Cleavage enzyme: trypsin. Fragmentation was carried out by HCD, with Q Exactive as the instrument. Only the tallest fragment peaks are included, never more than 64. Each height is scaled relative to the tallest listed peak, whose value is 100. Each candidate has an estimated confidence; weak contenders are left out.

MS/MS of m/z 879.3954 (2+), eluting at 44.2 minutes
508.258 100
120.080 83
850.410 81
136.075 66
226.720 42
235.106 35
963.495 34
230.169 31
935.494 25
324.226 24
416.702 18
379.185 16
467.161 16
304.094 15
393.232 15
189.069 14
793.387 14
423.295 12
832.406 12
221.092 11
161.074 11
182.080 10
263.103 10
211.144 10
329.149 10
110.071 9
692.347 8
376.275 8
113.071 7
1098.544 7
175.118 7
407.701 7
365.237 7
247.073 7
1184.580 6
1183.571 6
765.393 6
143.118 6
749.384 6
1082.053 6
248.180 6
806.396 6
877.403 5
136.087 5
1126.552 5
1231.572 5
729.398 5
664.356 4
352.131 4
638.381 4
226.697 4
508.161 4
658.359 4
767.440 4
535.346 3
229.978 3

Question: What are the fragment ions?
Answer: 120.080 = immonium F, 136.075 = immonium Y, 161.074 = internal GM-28, 182.080 = y1, 189.069 = internal GM, 221.092 = internal YG, 230.169 = intact tag, 235.106 = internal DF-28, 247.073 = internal MD, 263.103 = internal DF, 304.094 = internal GMD, 329.149 = y2, 352.131 = internal YGM, 365.237 = a1, 393.232 = b1, 467.161 = internal YGMD, 508.258 = b2, 664.356 = a4, 692.347 = b4, 765.393 = a5, 793.387 = b5, 832.406 = b6-18, 850.410 = b6, 935.494 = a7, 963.495 = b7, 1126.552 = b8, 1183.571 = b9, 1184.580 = b9 isotope

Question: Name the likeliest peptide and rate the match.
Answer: (+229.16)-YDPSTGIYGMDFY
P(correct): 99%